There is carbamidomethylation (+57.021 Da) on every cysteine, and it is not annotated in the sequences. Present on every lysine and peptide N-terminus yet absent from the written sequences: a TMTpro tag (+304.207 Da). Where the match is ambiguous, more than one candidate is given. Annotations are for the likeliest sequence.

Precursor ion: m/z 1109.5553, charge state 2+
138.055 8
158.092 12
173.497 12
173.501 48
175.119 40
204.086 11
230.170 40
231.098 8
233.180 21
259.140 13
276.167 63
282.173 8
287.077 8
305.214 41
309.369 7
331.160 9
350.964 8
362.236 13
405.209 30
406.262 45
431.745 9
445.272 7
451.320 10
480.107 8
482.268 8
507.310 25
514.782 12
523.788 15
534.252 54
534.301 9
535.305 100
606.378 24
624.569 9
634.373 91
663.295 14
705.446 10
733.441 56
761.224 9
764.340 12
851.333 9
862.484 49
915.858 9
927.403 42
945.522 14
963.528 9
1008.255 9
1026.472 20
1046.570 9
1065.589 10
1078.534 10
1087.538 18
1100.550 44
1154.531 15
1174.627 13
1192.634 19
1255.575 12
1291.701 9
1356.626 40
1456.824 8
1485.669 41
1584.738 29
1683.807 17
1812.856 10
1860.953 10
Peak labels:
175.119	y1+ +R
276.167	y2+ +T
405.209	y3+ +E
534.252	y4+ +E
663.295	y5+ +E
764.340	y6+ +T
927.403	y7+ +Y
1026.472	y8+ +V
1154.531	y9+ +Q
1255.575	y10+ +T
1356.626	y11+ +T
1485.669	y12+ +E
1584.738	y13+ +V
1683.807	y14+ +V
1812.856	y15+ +E
406.262	b1+ +T
535.305	b2+ +E
634.373	b3+ +V
733.441	b4+ +V
862.484	b5+ +E
963.528	b6+ +T
1192.634	b8+ +TQ
1291.701	b9+ +V
158.092	y1-NH3+
259.140	y2-NH3+
945.522	b6-H2O+
1046.570	b7-H2O+
1174.627	b8-H2O+
507.310	a2+
606.378	a3+
705.446	a4+
1100.550	precursor-H2O++
231.098	int. ET
331.160	int. TTQ
305.214	tag ion
Assignment: TEVVETTQVYTEEETR
Reliability: confident
Modified residues: only the fixed ones
Elemental formula: C88[13C]7H153N21[15N]2O37
Calculated monoisotopic mass: 2217.0973 Da
Mass error: -0.6 ppm
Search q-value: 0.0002
Source protein: Plectin (Plec, P30427)
Protein positions: 3689-3704
Taxon: Rattus norvegicus
Precursor neutral mass: 2217.096 Da
Order not fixed by the main ion series: none

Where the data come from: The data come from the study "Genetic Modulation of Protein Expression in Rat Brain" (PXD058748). Sample from Rattus norvegicus. The sample: material: whole brain. Enzyme: trypsin. Note that the data were acquired on Orbitrap Fusion with HCD fragmentation.